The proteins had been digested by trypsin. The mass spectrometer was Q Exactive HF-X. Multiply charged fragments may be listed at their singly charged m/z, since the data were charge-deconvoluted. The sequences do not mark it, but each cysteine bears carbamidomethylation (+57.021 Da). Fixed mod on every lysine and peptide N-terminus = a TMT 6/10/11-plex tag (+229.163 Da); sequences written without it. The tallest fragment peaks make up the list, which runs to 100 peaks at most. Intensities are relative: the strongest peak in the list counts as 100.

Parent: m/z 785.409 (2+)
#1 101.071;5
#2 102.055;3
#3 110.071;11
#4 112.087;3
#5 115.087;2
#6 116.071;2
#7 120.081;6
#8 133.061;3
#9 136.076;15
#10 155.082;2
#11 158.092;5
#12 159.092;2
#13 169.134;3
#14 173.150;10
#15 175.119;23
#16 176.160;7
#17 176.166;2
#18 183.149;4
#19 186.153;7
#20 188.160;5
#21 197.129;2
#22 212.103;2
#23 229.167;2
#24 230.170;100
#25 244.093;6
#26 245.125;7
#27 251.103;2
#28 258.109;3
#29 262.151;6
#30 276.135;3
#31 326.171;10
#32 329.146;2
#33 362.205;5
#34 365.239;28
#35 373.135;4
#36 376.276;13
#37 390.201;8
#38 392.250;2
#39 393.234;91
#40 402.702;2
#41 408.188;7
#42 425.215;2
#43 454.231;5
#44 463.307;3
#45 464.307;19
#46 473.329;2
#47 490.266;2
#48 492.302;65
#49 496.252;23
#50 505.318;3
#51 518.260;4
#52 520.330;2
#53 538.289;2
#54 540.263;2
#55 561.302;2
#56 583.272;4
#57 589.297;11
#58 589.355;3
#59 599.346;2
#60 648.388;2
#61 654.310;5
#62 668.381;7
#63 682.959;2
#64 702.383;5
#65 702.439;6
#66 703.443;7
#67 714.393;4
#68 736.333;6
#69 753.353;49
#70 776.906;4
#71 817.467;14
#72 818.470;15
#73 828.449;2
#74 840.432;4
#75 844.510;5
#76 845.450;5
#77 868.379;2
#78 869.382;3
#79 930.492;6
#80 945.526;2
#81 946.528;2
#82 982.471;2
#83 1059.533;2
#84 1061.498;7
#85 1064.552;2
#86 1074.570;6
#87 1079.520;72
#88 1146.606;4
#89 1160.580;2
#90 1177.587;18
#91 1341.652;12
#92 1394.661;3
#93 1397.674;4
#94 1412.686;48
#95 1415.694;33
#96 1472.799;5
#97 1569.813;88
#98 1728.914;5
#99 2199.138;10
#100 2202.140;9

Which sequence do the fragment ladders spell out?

Since the precursor at m/z 785.409 has charge 2+, its neutral mass is 1568.803 Da.

Here is the y series, read from the C-terminus and starting from water plus a proton (19.018):
y1 175.119: +156.101 = R
y2 262.151: +87.032 = S
y3 425.215: +163.064 = Y
y4 496.252: +71.037 = A
y6 753.353: +257.101 = a gap that could be A + W, or C(+57.02) + P, or E + Q
y7 868.379: +115.026 = D
y? 1177.587: +309.208 = a gap, not read here
Between the last y ion and the whole peptide (MH+): 392.22 = Y with the terminal +229.16

b series | from N-terminus | start H+ (1.007):
b1 393.234: +392.227 = Y with the terminal +229.16
b2 492.302: +99.068 = V
b3 589.355: +97.053 = P
b4 702.439: +113.084 = L/I
b5 817.467: +115.028 = D
b6 945.526: +128.059 = Q
b7 1074.570: +129.044 = E

This spectrum was matched to YVPLDQEAYSR, which has a computed mass of 1568.804 Da. These steps cannot tell L from I.

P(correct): 99%
Peak annotations: 101.071: Q immonium, 102.055: E immonium, 112.087: R-NH3 immonium, 136.076: Y immonium, 158.092: y1-NH3, 175.119: y1, 230.170: whole tag, 245.125: y2-NH3, 262.151: y2, 326.171: PLD internal, 329.146: QEA internal, 365.239: a1, 373.135: DQE internal, 393.234: b1, 408.188: y3-NH3, 425.215: y3, 454.231: PLDQ internal, 464.307: a2, 492.302: b2, 496.252: y4, 583.272: PLDQE internal, 589.297: y10^2, 589.355: b3, 654.310: PLDQEA internal, 702.439: b4, 736.333: y6-NH3, 753.353: y6, 817.467: b5, 818.470: b5+i, 868.379: y7, 945.526: b6, 1061.498: y9-NH3, 1074.570: b7, 1177.587: y10, 1569.813: prec